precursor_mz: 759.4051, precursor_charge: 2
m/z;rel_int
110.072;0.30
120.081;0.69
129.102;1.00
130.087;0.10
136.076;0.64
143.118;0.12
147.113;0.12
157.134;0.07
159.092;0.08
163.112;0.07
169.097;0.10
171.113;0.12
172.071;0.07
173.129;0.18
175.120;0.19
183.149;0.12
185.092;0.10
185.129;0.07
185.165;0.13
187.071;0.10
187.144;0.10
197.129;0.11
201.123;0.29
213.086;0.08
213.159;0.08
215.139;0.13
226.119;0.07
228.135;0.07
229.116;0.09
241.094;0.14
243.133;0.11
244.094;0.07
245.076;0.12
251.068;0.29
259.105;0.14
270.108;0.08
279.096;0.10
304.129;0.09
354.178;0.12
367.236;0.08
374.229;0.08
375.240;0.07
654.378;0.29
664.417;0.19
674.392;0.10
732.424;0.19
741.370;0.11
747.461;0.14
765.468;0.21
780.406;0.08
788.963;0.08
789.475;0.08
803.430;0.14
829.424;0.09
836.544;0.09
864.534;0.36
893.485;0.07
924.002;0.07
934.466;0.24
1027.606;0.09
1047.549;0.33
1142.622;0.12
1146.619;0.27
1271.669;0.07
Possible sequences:
* GNSIVIMEALDRIS (secure)
Modified residues: none
Molecular formula: C64H112N18O22S
Monoisotopic mass: 1516.7919 Da
Error: +2.4 ppm
Bonds covered: 8 of 13
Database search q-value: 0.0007
Protein: Small nuclear ribonucleoprotein G (pdam_00012487, A0A3M6TKN2)
Protein positions: 64-77
Observed mass: 1516.796 Da
Stretches of unproven order: G1-N2, A9-D11, R12-S14
Peak identities: 1047.549: y9, 201.123: y2-H2O, 1146.619: y10, 934.466: y8, 259.105: b3, 803.430: y7, 241.094: b3-H2O, 354.178: b4-H2O, 674.392: y6, 375.240: y3, 172.071: b2

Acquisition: The sample material stems from Pocillopora acuta. enzyme=trypsin. Fragmentation: HCD; instrument: Q Exactive HF.